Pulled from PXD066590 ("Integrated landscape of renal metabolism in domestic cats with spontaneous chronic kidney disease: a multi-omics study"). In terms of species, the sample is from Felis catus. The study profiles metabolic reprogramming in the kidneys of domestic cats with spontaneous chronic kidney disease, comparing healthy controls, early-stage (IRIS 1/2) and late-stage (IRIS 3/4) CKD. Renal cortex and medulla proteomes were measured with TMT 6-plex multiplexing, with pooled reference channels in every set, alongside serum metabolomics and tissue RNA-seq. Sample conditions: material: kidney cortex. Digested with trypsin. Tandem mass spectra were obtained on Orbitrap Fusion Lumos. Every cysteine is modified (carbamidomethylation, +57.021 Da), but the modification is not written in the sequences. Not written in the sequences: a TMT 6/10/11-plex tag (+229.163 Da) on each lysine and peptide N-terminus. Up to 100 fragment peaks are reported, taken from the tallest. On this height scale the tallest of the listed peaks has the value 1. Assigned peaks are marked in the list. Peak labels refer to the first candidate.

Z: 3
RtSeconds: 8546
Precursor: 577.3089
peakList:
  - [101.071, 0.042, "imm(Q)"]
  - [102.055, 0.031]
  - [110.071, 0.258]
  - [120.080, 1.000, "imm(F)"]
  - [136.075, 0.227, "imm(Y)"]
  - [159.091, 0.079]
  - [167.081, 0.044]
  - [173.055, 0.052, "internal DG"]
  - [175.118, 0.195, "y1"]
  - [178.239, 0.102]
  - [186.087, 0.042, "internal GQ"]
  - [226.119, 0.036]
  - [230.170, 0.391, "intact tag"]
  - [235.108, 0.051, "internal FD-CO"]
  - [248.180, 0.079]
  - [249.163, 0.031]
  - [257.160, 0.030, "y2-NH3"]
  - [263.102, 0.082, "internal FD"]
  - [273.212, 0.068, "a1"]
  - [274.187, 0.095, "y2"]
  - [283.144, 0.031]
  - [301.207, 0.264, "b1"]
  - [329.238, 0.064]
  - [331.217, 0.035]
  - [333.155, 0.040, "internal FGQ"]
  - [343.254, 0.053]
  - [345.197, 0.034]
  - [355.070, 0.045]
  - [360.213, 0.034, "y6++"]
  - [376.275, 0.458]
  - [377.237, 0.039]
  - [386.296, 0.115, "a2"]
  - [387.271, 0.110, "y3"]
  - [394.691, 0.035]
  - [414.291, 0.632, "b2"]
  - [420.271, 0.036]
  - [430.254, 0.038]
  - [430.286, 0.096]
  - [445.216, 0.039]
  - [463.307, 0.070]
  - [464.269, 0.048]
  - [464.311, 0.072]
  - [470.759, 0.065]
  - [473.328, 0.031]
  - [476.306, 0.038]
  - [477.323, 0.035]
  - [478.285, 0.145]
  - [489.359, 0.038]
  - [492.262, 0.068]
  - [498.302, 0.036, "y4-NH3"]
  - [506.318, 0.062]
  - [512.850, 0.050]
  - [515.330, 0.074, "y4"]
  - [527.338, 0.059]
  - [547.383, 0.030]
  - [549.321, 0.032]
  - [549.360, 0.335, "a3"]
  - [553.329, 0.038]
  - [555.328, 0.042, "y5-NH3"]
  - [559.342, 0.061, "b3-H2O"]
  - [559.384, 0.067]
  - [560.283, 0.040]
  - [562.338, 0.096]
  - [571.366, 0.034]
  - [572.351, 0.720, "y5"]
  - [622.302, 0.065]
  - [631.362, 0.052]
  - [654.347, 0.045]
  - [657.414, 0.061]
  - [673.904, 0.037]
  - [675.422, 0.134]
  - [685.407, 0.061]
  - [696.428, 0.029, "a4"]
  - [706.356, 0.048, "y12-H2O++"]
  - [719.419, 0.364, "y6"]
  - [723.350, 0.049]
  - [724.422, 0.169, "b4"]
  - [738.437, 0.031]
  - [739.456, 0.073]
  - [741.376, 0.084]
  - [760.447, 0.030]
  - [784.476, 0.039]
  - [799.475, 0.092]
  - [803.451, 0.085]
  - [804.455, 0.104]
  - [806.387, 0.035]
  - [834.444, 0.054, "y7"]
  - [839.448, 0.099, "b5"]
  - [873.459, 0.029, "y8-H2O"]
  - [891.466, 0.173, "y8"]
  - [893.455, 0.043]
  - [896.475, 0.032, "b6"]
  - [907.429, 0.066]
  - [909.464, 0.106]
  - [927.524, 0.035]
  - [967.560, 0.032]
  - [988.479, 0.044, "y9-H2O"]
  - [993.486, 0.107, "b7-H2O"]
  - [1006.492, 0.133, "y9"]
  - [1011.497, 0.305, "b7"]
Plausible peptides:
- AIYFDGDFGQIVR (very high, 99%)
Modified residues: only the fixed ones
Elemental formula: C78[13C]4H121N18[15N]O22
Calculated monoisotopic mass: 1728.9038 Da
Intensity explained: 60%
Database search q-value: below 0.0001
Order not fixed by the main ion series: Y3-F4